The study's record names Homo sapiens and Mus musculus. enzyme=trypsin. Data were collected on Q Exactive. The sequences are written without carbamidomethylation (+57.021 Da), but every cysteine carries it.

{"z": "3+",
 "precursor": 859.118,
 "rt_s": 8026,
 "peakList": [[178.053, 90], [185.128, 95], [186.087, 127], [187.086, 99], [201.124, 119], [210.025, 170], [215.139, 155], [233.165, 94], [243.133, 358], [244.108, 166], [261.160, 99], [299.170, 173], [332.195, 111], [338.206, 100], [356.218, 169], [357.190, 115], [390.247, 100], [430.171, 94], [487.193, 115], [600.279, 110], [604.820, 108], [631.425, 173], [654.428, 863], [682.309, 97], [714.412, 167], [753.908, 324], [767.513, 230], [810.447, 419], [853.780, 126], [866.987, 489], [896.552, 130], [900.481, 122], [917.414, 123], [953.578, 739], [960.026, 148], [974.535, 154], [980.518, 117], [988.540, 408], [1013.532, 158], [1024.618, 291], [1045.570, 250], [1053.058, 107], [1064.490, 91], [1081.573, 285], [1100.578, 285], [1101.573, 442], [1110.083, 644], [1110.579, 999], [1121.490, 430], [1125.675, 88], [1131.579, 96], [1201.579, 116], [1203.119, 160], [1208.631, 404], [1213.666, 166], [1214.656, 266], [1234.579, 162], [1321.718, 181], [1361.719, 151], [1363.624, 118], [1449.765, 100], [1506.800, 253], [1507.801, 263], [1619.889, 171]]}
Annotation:
m/z 299.170: internal LGQ
m/z 357.190: b(3)
m/z 390.247: y(3)
m/z 430.171: internal WGGE
m/z 600.279: b(6)
m/z 604.820: y(10)++
m/z 631.425: y(5)
m/z 753.908: y(13)++
m/z 810.447: y(14)++
m/z 866.987: y(15)++
m/z 960.026: y(16)++
m/z 974.535: y(8)
m/z 988.540: y(17)++
m/z 1045.570: y(9)
m/z 1053.058: y(18)++
m/z 1081.573: y(19)++
m/z 1101.573: y(20)-NH3++
m/z 1110.083: y(20)++
m/z 1110.579: y(20)++ M+1
m/z 1203.119: y(21)++
m/z 1208.631: y(10)
m/z 1321.718: y(11)
m/z 1449.765: y(12)
m/z 1506.800: y(13)
m/z 1507.801: y(13) M+1
m/z 1619.889: y(14)
Matches:
- GLWGGEGWILGQIYANNDKLSKR, 99%
Modified residues: none | Calculated monoisotopic mass: 2574.3343 Da | Matched intensity: 50% | Backbone bonds with an ion: 16 of 22 | Residues whose order the peaks leave open: G1-L2, N16-D18, K19-L20, S21-R23
Apparently also in the isolation window: TFSHELSDFGLESTAGEIPVVAIR, 3+, precursor 859.11. Ions: y(6) 654.428, y(7) 767.513, y(8) 896.552, y(9) 953.578, y(10) 1024.618, b(10) 1121.490, b(11) 1234.579